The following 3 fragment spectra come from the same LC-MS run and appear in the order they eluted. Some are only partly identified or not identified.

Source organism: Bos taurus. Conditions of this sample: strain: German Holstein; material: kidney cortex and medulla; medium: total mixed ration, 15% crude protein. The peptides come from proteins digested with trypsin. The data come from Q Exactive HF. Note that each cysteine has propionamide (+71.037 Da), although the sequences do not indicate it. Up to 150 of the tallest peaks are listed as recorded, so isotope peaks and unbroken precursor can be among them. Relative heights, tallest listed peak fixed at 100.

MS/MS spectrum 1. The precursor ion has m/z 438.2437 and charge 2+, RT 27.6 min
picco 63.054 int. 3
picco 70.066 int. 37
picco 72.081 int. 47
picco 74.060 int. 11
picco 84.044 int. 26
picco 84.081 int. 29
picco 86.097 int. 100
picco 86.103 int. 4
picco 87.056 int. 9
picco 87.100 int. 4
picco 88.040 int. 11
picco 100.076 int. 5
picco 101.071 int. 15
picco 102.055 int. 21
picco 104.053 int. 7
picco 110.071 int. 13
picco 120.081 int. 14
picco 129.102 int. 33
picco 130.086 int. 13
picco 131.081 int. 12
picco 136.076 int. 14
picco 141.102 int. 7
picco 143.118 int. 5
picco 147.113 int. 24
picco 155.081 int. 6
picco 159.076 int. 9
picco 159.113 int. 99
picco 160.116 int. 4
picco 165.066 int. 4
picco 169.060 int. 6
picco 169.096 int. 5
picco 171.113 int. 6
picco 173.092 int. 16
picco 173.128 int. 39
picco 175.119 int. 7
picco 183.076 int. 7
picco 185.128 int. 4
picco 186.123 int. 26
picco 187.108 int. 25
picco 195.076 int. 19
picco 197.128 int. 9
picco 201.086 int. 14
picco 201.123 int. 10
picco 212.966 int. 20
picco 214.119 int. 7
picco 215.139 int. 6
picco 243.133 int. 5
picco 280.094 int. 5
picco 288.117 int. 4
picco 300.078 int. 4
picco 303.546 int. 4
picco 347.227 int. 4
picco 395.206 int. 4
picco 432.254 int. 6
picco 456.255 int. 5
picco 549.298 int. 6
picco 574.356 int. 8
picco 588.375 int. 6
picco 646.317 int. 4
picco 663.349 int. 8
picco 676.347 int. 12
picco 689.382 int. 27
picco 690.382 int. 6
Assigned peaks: 72.081 immonium V | 74.060 immonium T | 84.081 immonium K-NH3 | 86.097 immonium L/I | 87.100 immonium L/I M+1 | 88.040 immonium D | 129.102 y1-H2O | 130.086 y1-NH3 | 147.113 y1 | 159.113 a2 | 160.116 a2 M+1 | 169.096 b2-H2O | 187.108 b2 | 347.227 y3 | 574.356 y6 | 689.382 y7 | 690.382 y7 M+1
Rank 1: SVDGGLTVK
Certainty: low

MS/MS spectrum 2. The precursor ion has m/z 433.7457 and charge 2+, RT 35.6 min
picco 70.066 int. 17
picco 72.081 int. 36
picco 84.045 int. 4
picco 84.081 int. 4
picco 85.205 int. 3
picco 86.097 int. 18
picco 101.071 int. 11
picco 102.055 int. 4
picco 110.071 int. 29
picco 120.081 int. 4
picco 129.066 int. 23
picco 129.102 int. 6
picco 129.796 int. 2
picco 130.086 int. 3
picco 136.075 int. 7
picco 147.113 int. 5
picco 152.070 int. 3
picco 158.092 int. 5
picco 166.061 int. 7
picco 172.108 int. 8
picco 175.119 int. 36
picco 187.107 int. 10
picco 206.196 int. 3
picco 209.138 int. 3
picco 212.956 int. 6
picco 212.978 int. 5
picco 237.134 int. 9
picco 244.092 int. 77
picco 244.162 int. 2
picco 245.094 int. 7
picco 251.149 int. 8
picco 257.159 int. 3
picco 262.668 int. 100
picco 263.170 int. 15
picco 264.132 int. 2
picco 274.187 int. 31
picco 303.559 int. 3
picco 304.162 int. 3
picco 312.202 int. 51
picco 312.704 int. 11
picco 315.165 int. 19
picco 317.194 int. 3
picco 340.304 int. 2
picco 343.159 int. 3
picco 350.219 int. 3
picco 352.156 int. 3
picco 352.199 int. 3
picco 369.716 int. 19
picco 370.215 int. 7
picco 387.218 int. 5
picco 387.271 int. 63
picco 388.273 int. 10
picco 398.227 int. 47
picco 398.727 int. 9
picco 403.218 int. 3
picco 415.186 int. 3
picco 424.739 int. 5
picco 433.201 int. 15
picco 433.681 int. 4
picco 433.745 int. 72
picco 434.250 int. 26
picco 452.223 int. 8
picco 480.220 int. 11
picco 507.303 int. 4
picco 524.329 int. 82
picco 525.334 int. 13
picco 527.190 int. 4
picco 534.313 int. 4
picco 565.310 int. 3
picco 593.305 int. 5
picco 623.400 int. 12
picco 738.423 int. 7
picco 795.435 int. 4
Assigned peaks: none
Rank 1: no reliable match

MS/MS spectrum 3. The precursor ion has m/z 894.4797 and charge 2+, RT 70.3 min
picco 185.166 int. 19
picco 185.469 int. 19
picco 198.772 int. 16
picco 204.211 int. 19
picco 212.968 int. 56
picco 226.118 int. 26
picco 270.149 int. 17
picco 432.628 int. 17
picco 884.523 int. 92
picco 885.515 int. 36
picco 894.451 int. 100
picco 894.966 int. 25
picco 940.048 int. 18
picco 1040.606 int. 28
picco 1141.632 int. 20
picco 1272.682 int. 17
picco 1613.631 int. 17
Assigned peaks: 884.523 y8 | 1040.606 y10 | 1272.682 y12
Rank 1: LSTVDMTGVPTLANLQK
Certainty: low